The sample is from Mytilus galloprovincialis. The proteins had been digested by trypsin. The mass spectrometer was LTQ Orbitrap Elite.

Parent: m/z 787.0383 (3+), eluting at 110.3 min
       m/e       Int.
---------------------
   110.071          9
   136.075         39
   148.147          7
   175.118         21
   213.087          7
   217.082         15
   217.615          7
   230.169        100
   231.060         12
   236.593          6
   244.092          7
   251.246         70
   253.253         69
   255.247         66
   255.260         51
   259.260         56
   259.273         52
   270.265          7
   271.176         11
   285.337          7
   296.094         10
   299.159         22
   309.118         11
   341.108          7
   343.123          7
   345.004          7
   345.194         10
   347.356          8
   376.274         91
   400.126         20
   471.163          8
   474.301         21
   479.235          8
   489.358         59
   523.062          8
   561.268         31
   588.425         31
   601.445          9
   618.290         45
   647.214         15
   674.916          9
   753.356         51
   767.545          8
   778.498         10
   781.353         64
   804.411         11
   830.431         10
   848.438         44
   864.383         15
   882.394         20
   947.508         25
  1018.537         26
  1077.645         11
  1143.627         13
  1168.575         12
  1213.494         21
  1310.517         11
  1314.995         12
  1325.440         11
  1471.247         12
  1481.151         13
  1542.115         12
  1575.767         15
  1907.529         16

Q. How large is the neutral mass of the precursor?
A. M = (m/z − 1.00728) × 3 = 2358.093 Da.

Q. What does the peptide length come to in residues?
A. Its length is 20 residues.

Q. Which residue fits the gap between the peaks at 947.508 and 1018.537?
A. Delta = 71.029; match: alanine (A) (residue mass 71.037).

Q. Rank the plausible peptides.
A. [+229.1629]-DTN[+0.9840]GYTTDDQAVTASDSVLR [98%]

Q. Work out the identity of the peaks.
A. tag ion 230.169, b5 781.353, a5 753.356, b4 618.290, y8 848.438, imm(Y) 136.075, b3 561.268, y10 1018.537, y9 947.508, y4 474.301, b9 1213.494, y1 175.118, b6 882.394, b6-H2O 864.383, y2-NH3 271.176, b1 345.194, y8-H2O 830.431

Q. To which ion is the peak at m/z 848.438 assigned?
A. m/z 848.438: y8, the last 8 residues (TASDSVLR), charge 1+.